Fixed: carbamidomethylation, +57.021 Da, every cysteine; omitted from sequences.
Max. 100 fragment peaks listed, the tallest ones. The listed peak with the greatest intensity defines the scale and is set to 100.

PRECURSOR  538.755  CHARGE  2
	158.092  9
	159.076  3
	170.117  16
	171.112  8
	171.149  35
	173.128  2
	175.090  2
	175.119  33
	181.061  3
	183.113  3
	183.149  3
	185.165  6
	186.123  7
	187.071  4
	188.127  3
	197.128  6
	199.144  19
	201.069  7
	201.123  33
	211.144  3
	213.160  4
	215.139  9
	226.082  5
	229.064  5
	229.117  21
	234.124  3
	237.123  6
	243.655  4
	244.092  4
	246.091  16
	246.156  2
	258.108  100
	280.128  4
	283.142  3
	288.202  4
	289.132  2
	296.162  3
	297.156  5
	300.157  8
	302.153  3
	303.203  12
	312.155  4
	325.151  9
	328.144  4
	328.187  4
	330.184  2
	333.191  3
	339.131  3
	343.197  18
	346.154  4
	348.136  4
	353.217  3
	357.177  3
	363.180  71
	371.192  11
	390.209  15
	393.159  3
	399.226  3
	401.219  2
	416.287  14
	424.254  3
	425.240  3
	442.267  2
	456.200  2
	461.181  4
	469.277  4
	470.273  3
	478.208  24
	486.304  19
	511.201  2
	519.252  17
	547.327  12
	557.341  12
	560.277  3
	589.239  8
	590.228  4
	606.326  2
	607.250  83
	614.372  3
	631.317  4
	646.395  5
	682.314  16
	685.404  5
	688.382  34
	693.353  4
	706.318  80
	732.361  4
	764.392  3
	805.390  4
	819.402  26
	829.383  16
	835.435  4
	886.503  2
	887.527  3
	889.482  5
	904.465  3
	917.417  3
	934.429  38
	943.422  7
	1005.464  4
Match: AADLVEDGMR
Conf.: 99%
Runners-up: none
Molecular formula: C43H73N13O17S; Explained intensity: 55%; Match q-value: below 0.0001
Explained peaks:
m/z 158.092: y(1)-17
m/z 159.076: internal AD-28
m/z 175.119: y(1)
m/z 185.165: internal LV-28
m/z 187.071: internal AD
m/z 201.123: internal DL-28
m/z 213.160: internal LV
m/z 229.117: internal DL
m/z 258.108: b(3)
m/z 289.132: y(2)-17
m/z 300.157: internal ADL
m/z 328.187: internal DLV
m/z 343.197: a(4)
m/z 346.154: y(3)-17
m/z 363.180: y(3)
m/z 371.192: b(4)
m/z 399.226: internal ADLV
m/z 461.181: y(4)-17
m/z 478.208: y(4)
m/z 589.239: y(5)-18
m/z 590.228: y(5)-17
m/z 607.250: y(5)
m/z 706.318: y(6)
m/z 819.402: y(7)
m/z 934.429: y(8)
m/z 1005.464: y(9)

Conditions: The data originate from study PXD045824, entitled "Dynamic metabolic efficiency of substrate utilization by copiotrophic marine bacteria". Species in the dataset: Alteromonas macleodii and Ruegeria pomeroyi DSS-3. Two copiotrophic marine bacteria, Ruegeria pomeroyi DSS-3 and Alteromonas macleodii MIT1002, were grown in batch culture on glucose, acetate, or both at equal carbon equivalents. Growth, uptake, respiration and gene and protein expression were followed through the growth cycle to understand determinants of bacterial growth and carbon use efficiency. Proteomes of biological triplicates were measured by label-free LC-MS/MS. Experimental condition: strain: DSS-3; material: cells; medium: acetate. Enzyme used for proteolysis: trypsin. Acquisition instrument: Orbitrap Fusion.